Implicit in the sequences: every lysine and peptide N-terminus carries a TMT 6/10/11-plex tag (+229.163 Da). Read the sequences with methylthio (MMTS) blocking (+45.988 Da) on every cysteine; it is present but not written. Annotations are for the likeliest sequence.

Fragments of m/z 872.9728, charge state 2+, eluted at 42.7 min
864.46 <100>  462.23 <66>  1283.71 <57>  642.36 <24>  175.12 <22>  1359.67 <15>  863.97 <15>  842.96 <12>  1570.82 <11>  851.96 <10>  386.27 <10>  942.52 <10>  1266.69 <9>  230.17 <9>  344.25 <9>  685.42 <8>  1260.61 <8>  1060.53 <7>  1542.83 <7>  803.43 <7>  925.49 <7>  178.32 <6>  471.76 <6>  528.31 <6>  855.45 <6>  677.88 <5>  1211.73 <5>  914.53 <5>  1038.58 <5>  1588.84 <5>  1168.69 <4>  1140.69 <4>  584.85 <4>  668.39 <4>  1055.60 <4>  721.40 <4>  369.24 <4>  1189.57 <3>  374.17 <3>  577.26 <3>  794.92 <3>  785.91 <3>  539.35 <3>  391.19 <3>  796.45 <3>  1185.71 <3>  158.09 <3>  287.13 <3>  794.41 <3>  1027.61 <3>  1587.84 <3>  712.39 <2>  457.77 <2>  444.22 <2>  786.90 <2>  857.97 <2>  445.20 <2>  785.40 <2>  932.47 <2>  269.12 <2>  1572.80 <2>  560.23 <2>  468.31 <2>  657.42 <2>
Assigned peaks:
175.12: y1 +R
391.19: y3 +SE
462.23: y4 +A
577.26: y5 +D
803.43: y7 +LL
932.47: y8 +E
1060.53: y9 +Q
1189.57: y10 +E
1260.61: y11 +A
1359.67: y12 +V
386.27: b1 +R
685.42: b4 +VAE
942.52: b6 +QE
471.76: b6 2+
1055.60: b7 +L
528.31: b7 2+
1168.69: b8 +L
584.85: b8 2+
1283.71: b9 +D
642.36: b9 2+
677.88: b10 2+ +A
721.40: b11 2+ +S
1570.82: b12 +E
785.91: b12 2+
158.09: y1-NH3
287.13: y2-NH3
374.17: y3-NH3
444.22: y4-H2O
445.20: y4-NH3
560.23: y5-NH3
468.31: b2-NH3
539.35: b3-NH3
668.39: b4-NH3
796.45: b5-NH3
925.49: b6-NH3
1038.58: b7-NH3
1266.69: b9-NH3
712.39: b11-H2O 2+
657.42: a4
914.53: a6
1027.61: a7
1140.69: a8
1542.83: a12
863.97: p-H2O 2+
864.46: p-NH3 2+
230.17: cleaved tag
Plausible peptides: {"RVAEQELLDASER": 0.99}
Chemical formula: C70[13C]4H126N21[15N]O26 | Precursor mass error: -0.4 ppm | Intensity explained: 86% | Backbone bonds with an ion: 12 of 12 | Protein match: Myosin-4 (Myh4, Q5SX39) | Location: 1704-1716 | Taxon: Mus musculus | Observed mass: 1743.931 Da | Order not fixed by the main ion series: none

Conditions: Organism(s): Mus musculus. Digestion of the proteins employed trypsin. MS instrument: Orbitrap Fusion Lumos.